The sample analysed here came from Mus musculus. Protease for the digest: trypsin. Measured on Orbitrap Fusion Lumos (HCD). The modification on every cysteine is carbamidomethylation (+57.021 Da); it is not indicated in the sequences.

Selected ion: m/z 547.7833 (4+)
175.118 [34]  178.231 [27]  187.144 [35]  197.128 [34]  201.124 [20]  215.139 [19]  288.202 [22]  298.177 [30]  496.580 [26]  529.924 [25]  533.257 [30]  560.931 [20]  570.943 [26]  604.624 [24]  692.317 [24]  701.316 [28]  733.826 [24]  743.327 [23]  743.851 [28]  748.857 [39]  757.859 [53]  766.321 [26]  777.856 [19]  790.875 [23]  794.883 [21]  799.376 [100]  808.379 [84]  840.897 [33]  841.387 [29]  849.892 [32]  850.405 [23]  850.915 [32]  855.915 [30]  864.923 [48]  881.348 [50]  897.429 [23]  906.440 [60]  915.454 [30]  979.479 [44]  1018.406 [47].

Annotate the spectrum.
[(766.321, "b6"), (881.348, "b7 +D"), (1018.406, "b8 +H"), (701.316, "b12^2+"), (757.859, "b13^2+ +I"), (808.379, "b14^2+ +T"), (864.923, "b15^2+ +L"), (915.454, "b16^2+ +T"), (979.479, "b17^2+ +Q"), (692.317, "b12-18^2+"), (748.857, "b13-18^2+"), (799.376, "b14-18^2+"), (855.915, "b15-18^2+"), (906.440, "b16-18^2+"), (187.144, "int. TI-28"), (197.128, "int. TI-18"), (215.139, "int. TI")]

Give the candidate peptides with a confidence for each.
TMDRFDDHKGPTITLTQIV
Match probability: 99%

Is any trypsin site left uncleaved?
Total missed: 2 (after R4 and K9).

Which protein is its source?
V-type proton ATPase subunit S1 (Atp6ap1, Q9R1Q9), residues 445 to 463.